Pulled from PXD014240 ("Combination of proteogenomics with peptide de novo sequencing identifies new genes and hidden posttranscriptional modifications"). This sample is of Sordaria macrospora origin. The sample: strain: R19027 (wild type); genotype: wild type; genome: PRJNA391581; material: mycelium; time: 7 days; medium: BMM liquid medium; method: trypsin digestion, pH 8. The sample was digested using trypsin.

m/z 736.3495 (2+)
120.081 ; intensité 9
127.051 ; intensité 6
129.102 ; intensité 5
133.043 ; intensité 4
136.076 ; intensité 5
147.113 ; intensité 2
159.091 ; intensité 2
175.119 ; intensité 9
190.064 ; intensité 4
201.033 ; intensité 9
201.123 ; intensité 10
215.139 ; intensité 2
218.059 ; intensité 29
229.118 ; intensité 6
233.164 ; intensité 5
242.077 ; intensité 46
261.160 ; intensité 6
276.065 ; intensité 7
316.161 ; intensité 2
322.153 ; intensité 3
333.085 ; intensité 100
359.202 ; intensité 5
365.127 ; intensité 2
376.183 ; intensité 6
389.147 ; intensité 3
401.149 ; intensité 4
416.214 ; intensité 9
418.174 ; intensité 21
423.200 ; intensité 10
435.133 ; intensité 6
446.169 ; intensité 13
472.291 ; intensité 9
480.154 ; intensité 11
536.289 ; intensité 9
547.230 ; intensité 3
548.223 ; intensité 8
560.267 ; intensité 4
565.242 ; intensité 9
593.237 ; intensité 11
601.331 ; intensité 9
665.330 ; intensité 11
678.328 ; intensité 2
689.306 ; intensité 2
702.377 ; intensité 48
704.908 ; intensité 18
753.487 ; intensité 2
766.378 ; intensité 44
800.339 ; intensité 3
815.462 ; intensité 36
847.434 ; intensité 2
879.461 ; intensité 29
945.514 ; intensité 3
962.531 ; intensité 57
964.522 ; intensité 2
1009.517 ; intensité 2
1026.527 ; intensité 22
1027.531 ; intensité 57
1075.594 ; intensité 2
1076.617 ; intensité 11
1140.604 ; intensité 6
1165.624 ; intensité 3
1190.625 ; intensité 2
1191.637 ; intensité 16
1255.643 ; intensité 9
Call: GC[Carbamidomethyl]DIFITELTM[Oxidation]R [0.99]
Mods: carbamidomethylation on C2 and oxidation on M11
Elemental formula: C62H102N16O21S2
Precursor error: -0.2 ppm
Bonds covered: 10 of 11
Protein: Core Histone H2A/H2B/H3 domain-containing protein (SMACR_08084, A0A8S8ZPE6)
Residues: 21-32
Protein's organism: Sordaria macrospora
Residues whose order the peaks leave open: G1-C2
Ion assignments: 175.119 -> y1; 322.153 -> y2; 423.200 -> y3; 536.289 -> y4; 665.330 -> y5; 766.378 -> y6; 879.461 -> y7; 1026.527 -> y8; 218.059 -> b2; 333.085 -> b3; 446.169 -> b4; 593.237 -> b5; 359.202 -> y3-CH4SO; 472.291 -> y4-CH4SO; 601.331 -> y5-CH4SO; 702.377 -> y6-CH4SO; 815.462 -> y7-CH4SO; 962.531 -> y8-CH4SO; 190.064 -> a2; 418.174 -> a4; 565.242 -> a5; 376.183 -> DIF internal; 389.147 -> C[Carbamidomethyl]DI internal; 120.081 -> F immonium; 133.043 -> C(cam) immonium